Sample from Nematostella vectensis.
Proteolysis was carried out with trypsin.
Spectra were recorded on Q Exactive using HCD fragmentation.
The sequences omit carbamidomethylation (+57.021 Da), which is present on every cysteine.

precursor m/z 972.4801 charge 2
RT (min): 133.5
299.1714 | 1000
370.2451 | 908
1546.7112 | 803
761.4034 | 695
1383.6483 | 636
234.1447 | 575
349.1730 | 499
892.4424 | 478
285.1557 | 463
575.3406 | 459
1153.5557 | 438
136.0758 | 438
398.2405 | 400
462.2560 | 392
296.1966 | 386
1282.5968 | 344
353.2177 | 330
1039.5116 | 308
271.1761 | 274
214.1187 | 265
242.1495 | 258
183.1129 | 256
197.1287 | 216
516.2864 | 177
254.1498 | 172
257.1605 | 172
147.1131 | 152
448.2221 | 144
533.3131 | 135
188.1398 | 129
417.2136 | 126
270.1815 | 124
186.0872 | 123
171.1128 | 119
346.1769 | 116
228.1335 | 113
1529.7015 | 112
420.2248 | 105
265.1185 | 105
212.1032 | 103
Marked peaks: y1 +K (147.11), y2 +S (234.14), y3 +D (349.17), y4 +L (462.26), y5 +L (575.34), y7 +GE (761.40), y8 +M (892.44), y9 +F (1039.51), y10 +N (1153.56), y11 +E (1282.60), y12 +T (1383.65), y13 +Y (1546.71), b3 +GAL (242.15), b4 +G (299.17), b5 +V (398.24), a4 (271.18), a5 (370.25), int LG (171.11), int YT (265.12), int LGV (270.18), immonium Y (136.08)
Candidate: GALGVYTENFMGELLDSK, probability 90%
Calculated mass: 1942.9346 Da
Precursor mass error: +5.7 ppm
Matched intensity: 72%
Cleavages seen: 14 of 17
Stretches of unproven order: G1-L3, G12-E13